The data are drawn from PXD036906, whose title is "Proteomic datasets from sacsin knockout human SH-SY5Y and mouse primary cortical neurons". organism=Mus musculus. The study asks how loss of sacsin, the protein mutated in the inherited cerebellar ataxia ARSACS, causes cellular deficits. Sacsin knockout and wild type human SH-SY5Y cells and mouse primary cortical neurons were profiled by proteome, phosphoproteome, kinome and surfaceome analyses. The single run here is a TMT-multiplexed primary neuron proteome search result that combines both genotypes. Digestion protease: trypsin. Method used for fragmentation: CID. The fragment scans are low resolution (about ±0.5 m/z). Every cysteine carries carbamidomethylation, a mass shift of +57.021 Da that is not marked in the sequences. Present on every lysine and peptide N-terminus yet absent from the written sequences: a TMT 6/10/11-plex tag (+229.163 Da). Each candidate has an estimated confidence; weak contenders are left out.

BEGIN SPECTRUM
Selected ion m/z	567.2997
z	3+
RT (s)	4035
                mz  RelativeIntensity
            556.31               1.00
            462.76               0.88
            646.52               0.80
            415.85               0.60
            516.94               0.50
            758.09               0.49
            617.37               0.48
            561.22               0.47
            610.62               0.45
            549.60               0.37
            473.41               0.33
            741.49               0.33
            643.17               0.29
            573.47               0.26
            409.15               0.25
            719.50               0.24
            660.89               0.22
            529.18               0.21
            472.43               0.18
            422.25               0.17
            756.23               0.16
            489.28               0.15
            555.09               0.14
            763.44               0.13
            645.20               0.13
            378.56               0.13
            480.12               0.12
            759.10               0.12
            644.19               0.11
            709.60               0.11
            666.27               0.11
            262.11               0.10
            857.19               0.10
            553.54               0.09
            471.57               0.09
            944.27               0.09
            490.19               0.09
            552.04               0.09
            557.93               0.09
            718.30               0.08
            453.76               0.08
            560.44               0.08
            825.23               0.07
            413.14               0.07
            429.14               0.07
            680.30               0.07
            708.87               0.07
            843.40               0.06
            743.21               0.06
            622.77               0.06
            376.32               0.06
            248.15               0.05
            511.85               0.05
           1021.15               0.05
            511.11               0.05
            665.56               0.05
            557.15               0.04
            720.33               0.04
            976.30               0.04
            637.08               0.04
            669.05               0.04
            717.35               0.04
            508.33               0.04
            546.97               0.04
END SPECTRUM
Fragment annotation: 262.11: y(2) +SR | 409.15: y(3) +F | 480.12: y(4) +A | 758.09: y(6) +DY | 857.19: y(7) +V | 944.27: y(8) +S | 472.43: y(8)^2 | 557.93: y(10)^2 +GL | 756.23: b(6) | 843.40: b(7) +S | 422.25: b(7)^2 | 471.57: b(8)^2 +V | 610.62: b(10)^2 +DY | 646.52: b(11)^2 +A | 763.44: b(13)^2 +FS | 825.23: b(7)-H2O | 413.14: b(7)-H2O^2 | 462.76: b(8)-H2O^2 | 529.18: y(9)^2 or b(9)^2 | 643.17: y(5) or b(5) | 561.22: p-H2O^3 | 759.10: y(6) iso1
Proposed peptides:
* VAGEGLSVDYAFSR (prob. 99%)
Mods: only the fixed ones; Molecular formula: C73[13C]4H119N18[15N]O24; Explained intensity: 45%; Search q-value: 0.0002; Protein's organism: Mus musculus; Residues the ladder does not order: V1-E4, G5-L6, D9-Y10